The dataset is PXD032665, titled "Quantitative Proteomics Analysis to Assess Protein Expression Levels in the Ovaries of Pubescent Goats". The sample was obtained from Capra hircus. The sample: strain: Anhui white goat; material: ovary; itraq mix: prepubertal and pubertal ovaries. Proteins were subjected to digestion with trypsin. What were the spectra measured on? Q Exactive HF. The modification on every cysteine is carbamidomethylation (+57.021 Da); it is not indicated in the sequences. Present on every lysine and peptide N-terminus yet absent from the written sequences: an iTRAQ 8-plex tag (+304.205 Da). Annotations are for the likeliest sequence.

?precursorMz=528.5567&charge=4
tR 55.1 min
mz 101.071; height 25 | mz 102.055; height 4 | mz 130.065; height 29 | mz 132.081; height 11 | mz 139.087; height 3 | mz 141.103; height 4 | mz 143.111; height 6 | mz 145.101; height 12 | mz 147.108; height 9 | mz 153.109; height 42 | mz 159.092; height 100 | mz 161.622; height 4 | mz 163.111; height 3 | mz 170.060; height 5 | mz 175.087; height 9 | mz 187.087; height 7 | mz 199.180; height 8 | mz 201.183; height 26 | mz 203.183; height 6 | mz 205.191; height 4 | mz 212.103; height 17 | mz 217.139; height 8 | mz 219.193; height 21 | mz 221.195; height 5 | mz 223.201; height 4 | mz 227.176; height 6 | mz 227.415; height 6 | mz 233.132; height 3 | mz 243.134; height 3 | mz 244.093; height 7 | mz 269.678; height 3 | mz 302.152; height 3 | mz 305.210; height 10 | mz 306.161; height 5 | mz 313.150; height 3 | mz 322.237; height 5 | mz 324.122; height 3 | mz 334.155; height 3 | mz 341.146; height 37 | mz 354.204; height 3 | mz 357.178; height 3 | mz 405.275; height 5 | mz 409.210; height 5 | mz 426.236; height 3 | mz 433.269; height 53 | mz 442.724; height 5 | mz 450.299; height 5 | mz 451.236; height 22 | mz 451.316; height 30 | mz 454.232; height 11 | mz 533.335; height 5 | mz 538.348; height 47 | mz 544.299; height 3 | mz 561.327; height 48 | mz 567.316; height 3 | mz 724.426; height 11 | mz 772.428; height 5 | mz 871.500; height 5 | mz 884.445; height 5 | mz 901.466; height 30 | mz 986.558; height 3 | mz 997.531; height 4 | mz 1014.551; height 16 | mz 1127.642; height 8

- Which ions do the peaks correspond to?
  101.071 -> imm. Q, 102.055 -> imm. E, 159.092 -> imm. W, 199.180 -> int(IL-CO), 212.103 -> int(PN), 227.176 -> int(IL), 243.134 -> int(EI), 244.093 -> int(NE), 269.678 -> y2²⁺, 305.210 -> intact tag, 306.161 -> int(FW-CO), 334.155 -> int(FW), 341.146 -> int(PNE), 354.204 -> y3-NH3²⁺, 357.178 -> int(NEI), 405.275 -> a1, 433.269 -> b1, 451.316 -> y1, 454.232 -> int(PNEI), 533.335 -> a2, 538.348 -> y2, 544.299 -> b2-NH3, 561.327 -> b2, 724.426 -> y3, 772.428 -> b4, 871.500 -> y4, 884.445 -> b5-NH3, 901.466 -> b5, 986.558 -> a6, 997.531 -> b6-NH3, 1014.551 -> b6, 1127.642 -> b7

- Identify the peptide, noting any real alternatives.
  QQPNEILIFWSK
Conf.: very high, 99%

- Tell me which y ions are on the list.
  y1, y2, y3 and y4.

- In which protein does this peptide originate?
  Pentraxin family member (CRP, A0A452EPJ0), residues 80 to 91; number of other genes with the same peptide: 1.

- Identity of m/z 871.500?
  The annotation at m/z 871.500 is y4, which stands for the last 4 residues (FWSK), charge 1+.

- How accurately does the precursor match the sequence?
  A theoretical m/z of 528.5582 puts the error at -2.8 ppm.